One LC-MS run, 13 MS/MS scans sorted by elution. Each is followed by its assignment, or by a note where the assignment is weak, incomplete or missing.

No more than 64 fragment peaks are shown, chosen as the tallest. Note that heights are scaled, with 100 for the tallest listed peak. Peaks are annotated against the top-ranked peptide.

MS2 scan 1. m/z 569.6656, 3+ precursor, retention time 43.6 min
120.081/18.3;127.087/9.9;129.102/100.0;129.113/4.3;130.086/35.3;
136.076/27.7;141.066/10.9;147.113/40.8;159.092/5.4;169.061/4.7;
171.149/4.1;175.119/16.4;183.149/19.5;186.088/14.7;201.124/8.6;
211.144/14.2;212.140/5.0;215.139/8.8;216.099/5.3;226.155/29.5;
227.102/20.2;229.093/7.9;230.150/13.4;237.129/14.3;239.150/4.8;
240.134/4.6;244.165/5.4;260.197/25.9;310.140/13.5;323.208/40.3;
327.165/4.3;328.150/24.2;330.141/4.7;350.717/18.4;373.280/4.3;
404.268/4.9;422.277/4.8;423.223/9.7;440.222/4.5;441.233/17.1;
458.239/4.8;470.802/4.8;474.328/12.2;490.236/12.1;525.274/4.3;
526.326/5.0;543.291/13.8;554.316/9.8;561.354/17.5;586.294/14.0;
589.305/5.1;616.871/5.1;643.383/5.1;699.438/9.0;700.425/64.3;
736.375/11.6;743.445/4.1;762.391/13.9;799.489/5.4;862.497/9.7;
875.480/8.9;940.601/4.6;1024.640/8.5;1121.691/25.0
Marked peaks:
129.102	y(1)-H2O
130.086	y(1)-NH3
147.113	y(1)
169.061	b(2)-NH3
186.088	b(2)
260.197	y(2)
310.140	int PET-H2O
323.208	int PPK
328.150	int PET
350.717	y(6)²⁺
373.280	y(3)
422.277	int PPKV
440.222	b(4)-H2O
441.233	int PETL
458.239	b(4)
474.328	y(4)
554.316	int PETLL
561.354	y(10)²⁺
586.294	b(5)
616.871	y(11)-NH3²⁺
700.425	y(6)
762.391	b(7)-H2O
799.489	y(7)
1024.640	y(9)
1121.691	y(10)
Proposed peptides:
- ANTK(carb)QPPKVPETLLK - 50%
- (carb)-ANTKQPPKVPETLLK - 35%
The fragments leave the site open.

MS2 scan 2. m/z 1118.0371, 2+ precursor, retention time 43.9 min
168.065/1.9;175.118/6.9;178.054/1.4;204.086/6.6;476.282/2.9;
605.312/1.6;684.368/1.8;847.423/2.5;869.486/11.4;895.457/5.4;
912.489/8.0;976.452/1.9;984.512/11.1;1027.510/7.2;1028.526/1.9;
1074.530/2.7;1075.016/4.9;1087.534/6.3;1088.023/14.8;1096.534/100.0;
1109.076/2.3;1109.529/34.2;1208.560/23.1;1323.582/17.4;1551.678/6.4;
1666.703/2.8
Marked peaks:
175.118	y(1)
476.282	y(4)
684.368	b(5)
847.423	y(7)
895.457	b(7)-NH3
912.489	b(7)
976.452	y(8)
1027.510	b(8)
1109.529	precursor-NH3²⁺
1208.560	y(10)
1323.582	y(11)
1551.678	y(13)
1666.703	y(14)
Proposed peptides:
- (carb)-KIQRDLDDTMEQNETLSR - 25%
- K(carb)IQRDLDDTMEQNETLSR - 15%
The fragments leave the site open.

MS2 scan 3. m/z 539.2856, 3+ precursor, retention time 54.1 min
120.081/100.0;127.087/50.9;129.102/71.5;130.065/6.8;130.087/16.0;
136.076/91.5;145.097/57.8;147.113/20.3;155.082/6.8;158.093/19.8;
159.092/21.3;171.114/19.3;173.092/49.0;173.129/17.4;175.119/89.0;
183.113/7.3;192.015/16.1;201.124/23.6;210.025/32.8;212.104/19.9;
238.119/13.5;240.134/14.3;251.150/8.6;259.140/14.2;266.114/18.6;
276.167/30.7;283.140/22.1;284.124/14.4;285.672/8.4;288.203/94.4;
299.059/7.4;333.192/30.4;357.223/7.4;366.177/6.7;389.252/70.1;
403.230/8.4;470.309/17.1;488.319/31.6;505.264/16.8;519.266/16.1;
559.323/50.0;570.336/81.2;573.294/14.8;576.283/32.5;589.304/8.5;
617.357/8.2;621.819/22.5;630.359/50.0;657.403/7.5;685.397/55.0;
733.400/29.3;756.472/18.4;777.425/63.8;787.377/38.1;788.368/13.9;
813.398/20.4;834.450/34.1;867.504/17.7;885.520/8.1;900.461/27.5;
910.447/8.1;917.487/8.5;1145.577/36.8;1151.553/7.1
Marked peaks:
129.102	y(1)-H2O
130.087	y(1)-NH3
145.097	a(2)
147.113	y(1)
155.082	b(2)-H2O
159.092	immonium W
173.092	b(2)
333.192	y(2)
505.264	y(13)³⁺
573.294	y(9)²⁺
621.819	y(10)²⁺
787.377	y(6)-NH3
900.461	y(7)-NH3
917.487	y(7)
1145.577	y(9)
Proposed peptides:
- TAVTPPMLAREDWK via the M+1 peak - 90%
Modifications: none; Bond coverage: 7 of 13; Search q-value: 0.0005; Residues whose order the peaks leave open: V3-T4, P6-M7, L8-D12

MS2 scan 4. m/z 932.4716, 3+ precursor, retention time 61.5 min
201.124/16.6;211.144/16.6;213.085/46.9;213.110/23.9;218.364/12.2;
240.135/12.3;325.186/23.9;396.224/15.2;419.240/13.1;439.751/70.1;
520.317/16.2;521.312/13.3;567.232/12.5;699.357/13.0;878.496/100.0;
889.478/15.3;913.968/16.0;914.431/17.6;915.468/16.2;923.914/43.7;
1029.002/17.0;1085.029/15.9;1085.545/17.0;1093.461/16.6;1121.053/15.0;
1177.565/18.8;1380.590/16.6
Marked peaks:
240.135	int AAP
325.186	int PLN
396.224	int APLN
439.751	y(7)²⁺
699.357	y(11)²⁺
878.496	y(7)
913.968	y(15)²⁺
1085.029	y(18)²⁺
1177.565	y(20)²⁺
Proposed peptides:
- SAAPLNALNDSLNDKEFDPLAEHRR via the M+2 peak - 60%

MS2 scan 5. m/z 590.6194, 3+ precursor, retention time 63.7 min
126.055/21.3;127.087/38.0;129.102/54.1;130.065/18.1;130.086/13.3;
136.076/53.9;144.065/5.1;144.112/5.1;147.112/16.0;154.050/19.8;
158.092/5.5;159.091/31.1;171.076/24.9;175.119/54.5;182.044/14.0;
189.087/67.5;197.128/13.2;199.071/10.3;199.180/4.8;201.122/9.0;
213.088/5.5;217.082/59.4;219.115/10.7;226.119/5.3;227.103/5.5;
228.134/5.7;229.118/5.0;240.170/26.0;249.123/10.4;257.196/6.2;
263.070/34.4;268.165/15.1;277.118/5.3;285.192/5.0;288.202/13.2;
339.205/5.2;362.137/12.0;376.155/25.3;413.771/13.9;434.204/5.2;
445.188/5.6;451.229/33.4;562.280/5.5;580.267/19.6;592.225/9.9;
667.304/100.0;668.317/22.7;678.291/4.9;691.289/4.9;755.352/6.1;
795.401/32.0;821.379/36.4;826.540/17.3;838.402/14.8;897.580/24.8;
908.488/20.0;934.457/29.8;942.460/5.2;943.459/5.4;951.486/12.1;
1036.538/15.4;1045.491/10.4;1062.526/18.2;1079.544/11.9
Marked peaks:
158.092	y(1)-NH3
175.119	y(1)
189.087	a(2)
199.071	b(2)-H2O
201.122	int ID-CO
217.082	b(2)
226.119	y(3)²⁺
228.134	int VQ
229.118	int ID
249.123	int EF-CO
257.196	int IK(carb)-CO
263.070	int DM(ox)
277.118	int EF
285.192	int IK(carb)
362.137	int DM(ox)V
376.155	int IDM(ox)
434.204	y(3)-NH3
445.188	b(4)
451.229	y(3)
580.267	y(4)
592.225	b(5)
667.304	y(5)
691.289	b(6)
755.352	b(7)-CH4SO
821.379	y(6)-NH3
838.402	y(6)
934.457	y(7)-NH3
951.486	y(7)
1062.526	y(8)-NH3
1079.544	y(8)
Proposed peptides:
- SEIDM(ox)VQIK(carb)SEFER - 90%
Modifications: oxidation on M5 and carbamylation on K9; Error: +3.5 ppm; Bond coverage: 10 of 13; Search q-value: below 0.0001; Residues whose order the peaks leave open: S1-E2, I3-D4, F12-E13

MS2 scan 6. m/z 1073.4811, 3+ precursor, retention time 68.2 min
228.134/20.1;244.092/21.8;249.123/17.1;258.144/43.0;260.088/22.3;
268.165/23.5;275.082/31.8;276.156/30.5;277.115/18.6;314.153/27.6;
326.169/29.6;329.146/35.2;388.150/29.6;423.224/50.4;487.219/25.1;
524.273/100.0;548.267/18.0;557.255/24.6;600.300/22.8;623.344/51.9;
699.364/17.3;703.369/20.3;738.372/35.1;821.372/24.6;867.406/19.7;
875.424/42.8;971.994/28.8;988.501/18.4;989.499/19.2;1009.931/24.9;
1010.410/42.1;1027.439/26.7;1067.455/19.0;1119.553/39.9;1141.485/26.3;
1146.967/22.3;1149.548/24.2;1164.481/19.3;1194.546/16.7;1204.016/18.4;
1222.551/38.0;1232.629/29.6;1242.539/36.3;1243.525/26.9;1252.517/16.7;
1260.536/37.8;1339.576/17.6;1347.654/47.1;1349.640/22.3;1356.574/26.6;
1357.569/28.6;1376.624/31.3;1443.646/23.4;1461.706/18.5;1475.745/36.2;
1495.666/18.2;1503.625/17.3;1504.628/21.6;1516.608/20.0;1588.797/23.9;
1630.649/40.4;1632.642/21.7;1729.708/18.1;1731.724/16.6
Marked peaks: none made
Proposed peptides: unidentified

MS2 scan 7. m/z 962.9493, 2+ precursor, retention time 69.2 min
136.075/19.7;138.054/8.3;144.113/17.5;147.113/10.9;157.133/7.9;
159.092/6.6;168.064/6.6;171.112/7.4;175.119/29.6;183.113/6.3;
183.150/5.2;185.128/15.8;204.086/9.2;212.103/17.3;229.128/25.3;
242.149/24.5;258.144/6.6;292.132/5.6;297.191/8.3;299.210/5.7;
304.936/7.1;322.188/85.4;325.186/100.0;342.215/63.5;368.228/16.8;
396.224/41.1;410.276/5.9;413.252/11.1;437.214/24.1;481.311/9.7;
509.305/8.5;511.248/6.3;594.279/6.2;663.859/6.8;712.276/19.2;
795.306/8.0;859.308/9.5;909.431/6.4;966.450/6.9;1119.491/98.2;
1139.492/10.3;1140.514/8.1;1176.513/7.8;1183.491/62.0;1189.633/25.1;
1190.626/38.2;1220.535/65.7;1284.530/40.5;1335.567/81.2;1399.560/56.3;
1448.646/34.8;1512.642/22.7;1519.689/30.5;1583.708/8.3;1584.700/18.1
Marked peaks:
144.113	a(1)
157.133	int LA-CO
171.112	int GL
175.119	y(1)
185.128	int LA
212.103	b(2)-NH3
229.128	b(2)
242.149	int GLA
322.188	y(2)
325.186	b(3)-NH3
342.215	b(3)
396.224	b(4)-NH3
413.252	b(4)
437.214	y(3)
509.305	b(5)-NH3
712.276	y(5)
795.306	y(6)-CH4SO
859.308	y(6)
1119.491	y(9)-CH4SO
1183.491	y(9)
1220.535	y(10)-CH4SO
1284.530	y(10)
1335.567	y(11)-CH4SO
1399.560	y(11)
1448.646	y(12)-CH4SO
1512.642	y(12)
1519.689	y(13)-CH4SO
1583.708	y(13)
Proposed peptides:
- K(carb)GLAIDTPNLM(ox)C(cam)DDFR - 85%
Modifications: carbamylation on K1, oxidation on M11 and carbamidomethylation on C12; Error: +1.1 ppm; Bond coverage: 11 of 15; Residues whose order the peaks leave open: K1-G2, P8-L10, C12-D13

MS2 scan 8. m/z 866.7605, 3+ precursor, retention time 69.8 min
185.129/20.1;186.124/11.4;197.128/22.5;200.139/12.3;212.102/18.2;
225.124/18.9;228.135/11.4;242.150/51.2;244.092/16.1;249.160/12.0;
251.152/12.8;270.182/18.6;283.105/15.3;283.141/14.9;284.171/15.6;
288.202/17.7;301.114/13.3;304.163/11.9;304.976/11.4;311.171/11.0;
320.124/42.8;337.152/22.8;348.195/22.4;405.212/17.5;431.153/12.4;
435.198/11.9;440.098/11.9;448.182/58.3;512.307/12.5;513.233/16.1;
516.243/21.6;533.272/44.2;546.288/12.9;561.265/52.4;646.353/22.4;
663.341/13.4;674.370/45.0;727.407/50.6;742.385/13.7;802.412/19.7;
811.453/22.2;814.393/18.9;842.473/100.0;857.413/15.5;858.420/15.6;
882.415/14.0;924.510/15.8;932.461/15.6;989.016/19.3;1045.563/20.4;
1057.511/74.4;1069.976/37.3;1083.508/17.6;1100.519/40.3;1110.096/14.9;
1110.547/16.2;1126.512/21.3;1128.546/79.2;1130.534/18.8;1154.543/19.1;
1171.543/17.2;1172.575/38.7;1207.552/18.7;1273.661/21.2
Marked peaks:
284.171	y(2)
320.124	b(3)
431.153	b(4)-NH3
448.182	b(4)
533.272	a(5)
561.265	b(5)
742.385	y(6)
802.412	b(7)
857.413	y(7)
858.420	y(7) iso1
1100.519	y(9)
1154.543	y(10)-NH3
1171.543	y(10)
Proposed peptides:
- FGDQILQINGQNVAGWDTDK(carb)AHK - 40%

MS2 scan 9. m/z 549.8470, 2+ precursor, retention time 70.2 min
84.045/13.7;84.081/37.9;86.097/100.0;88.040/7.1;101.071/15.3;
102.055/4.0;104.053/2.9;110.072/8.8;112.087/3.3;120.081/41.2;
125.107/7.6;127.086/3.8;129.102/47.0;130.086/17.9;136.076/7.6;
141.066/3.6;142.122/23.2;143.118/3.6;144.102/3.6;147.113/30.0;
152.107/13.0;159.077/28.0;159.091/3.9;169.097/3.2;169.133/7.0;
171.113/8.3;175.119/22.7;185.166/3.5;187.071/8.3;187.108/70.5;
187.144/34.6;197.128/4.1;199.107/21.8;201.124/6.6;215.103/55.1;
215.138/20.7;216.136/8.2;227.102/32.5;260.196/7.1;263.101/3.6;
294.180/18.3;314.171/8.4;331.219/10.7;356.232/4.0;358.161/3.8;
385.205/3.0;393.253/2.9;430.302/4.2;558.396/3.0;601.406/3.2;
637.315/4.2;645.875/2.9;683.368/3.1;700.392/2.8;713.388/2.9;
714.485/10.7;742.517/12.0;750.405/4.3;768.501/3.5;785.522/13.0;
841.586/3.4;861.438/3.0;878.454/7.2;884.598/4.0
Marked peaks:
84.081	immonium K-NH3
86.097	immonium L/I
88.040	a(1)
129.102	y(1)-H2O
130.086	y(1)-NH3
147.113	y(1)
187.108	a(2)
215.103	b(2)
260.196	y(2)
314.171	b(3)
356.232	int ALK(carb)
385.205	b(4)
430.302	y(4)
601.406	y(5)
714.485	y(6)
768.501	y(7)-NH3
785.522	y(7)
884.598	y(8)
Proposed peptides:
- DVVALK(carb)AVIK - 90%
Modifications: carbamylation on K6; Error: -1.3 ppm; Bond coverage: 7 of 9; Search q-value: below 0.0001; Residues whose order the peaks leave open: D1-V2, A7-V8

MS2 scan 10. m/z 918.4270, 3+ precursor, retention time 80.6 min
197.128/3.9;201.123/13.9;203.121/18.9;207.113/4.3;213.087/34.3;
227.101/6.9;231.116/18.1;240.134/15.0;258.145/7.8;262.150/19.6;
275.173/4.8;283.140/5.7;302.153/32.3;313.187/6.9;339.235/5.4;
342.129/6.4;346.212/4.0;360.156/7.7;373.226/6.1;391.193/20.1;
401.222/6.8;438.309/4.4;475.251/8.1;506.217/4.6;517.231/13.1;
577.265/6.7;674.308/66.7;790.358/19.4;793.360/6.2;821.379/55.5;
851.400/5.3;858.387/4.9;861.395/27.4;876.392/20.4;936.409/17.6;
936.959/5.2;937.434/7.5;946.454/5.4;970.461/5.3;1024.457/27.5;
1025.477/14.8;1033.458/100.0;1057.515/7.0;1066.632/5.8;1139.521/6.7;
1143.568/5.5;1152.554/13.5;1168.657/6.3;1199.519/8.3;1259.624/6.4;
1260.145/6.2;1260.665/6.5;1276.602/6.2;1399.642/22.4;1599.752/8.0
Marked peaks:
201.123	b(2)
258.145	y(2)-NH3
275.173	y(2)
342.129	int PED
346.212	y(3)
475.251	y(4)
790.358	y(7)
861.395	y(8)
937.434	b(16)-H2O²⁺
946.454	b(16)²⁺
1024.457	y(9)
1057.515	b(9)
1139.521	b(20)²⁺
1152.554	y(10)
1276.602	y(22)²⁺
Proposed peptides:
- LSPEDIDRMIN(deam)DAEKYAAEDEAQK via the M+1 peak - 75%
- LSPEDIDRMINDAEKYAAEDEAQK via the M+2 peak - 10%
The 1 Da shift has two readings: isotope or deamidation.

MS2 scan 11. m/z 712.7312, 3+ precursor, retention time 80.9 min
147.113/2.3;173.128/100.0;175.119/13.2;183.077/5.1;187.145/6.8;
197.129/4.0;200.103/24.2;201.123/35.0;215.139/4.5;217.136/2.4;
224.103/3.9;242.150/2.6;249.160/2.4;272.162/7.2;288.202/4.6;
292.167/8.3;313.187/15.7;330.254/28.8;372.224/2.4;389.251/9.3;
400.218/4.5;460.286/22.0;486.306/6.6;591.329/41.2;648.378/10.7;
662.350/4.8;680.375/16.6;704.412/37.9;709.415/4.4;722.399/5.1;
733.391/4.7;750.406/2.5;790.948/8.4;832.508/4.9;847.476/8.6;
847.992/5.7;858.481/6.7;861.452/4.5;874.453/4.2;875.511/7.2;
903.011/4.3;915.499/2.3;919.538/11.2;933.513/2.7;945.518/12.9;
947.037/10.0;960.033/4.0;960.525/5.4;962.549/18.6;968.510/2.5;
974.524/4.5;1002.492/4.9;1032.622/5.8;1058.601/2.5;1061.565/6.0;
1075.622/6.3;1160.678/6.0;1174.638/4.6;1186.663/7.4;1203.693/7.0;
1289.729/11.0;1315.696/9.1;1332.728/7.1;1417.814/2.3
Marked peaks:
173.128	a(2)
175.119	y(1)
187.145	int TL-CO
197.129	int TL-H2O
200.103	int AQ
201.123	b(2)
215.139	int TL
242.150	int QL
272.162	b(3)
288.202	y(2)
292.167	int YK
313.187	int AQL
372.224	y(3)-NH3
389.251	y(3)
400.218	b(4)
460.286	y(4)
591.329	y(5)
704.412	y(6)
722.399	y(12)-NH3²⁺
858.481	y(7)-NH3
875.511	y(7)
915.499	b(8)-H2O
933.513	b(8)
945.518	y(8)-NH3
960.033	y(16)-NH3²⁺
962.549	y(8)
1058.601	y(9)-NH3
1061.565	b(9)
1075.622	y(9)
1174.638	b(10)
1186.663	y(10)-NH3
1203.693	y(10)
1315.696	y(11)-NH3
1332.728	y(11)
Proposed peptides:
- TVAQLYKEQLSK(carb)LMATLR - 90%
Modifications: carbamylation on K12; Error: -2.6 ppm; Bond coverage: 14 of 17; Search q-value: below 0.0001; Residues whose order the peaks leave open: T1-V2, L5-K7

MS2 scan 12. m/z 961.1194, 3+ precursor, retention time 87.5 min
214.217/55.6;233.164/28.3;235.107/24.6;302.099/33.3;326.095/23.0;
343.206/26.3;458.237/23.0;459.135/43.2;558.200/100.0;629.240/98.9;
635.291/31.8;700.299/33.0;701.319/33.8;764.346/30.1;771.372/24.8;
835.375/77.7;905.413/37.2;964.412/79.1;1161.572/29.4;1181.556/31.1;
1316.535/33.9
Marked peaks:
235.107	b(2)
635.291	y(5)
764.346	y(6)
771.372	y(7)-CH4SO
835.375	y(7)
964.412	y(8)
1316.535	b(12)
Proposed peptides:
- YASNADYLSTDDLLLFLEAEQGM(ox)QR via the M+2 peak - 85%
Modifications: oxidation on M23; Bond coverage: 6 of 24; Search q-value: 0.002; Residues whose order the peaks leave open: Y1-A2, S3-D12, L13-L17, Q21-R25

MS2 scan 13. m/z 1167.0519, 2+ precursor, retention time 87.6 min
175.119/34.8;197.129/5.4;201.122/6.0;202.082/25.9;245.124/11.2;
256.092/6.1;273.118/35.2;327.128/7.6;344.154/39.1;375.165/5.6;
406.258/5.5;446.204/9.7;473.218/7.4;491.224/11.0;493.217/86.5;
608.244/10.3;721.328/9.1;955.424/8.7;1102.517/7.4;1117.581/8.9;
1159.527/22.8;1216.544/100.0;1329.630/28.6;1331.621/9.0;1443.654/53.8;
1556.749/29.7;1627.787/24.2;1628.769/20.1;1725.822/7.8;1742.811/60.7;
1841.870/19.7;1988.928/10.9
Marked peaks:
175.119	y(1)
202.082	b(2)
245.124	a(3)
256.092	b(3)-NH3
273.118	b(3)
327.128	b(4)-NH3
344.154	b(4)
473.218	b(5)-H2O
491.224	b(5)
493.217	y(4)
608.244	y(5)
721.328	y(6)
955.424	y(8)
1159.527	y(10)
1216.544	y(11)
1329.630	y(12)
1443.654	y(13)
1556.749	y(14)
1627.787	y(15)
1742.811	y(16)
1841.870	y(17)
1988.928	y(18)
Proposed peptides:
- NSAAFVDALNLGGFSFLDTGC(cam)R via the M+1 peak - 99%
Modifications: carbamidomethylation on C21; Bond coverage: 16 of 21; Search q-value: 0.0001; Residues whose order the peaks leave open: N1-S2, G13-F14, S15-F16, T19-C21

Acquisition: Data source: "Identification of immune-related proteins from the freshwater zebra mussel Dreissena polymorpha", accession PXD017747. Sample: Dreissena polymorpha. Protease: trypsin. Data were collected on Q Exactive HF.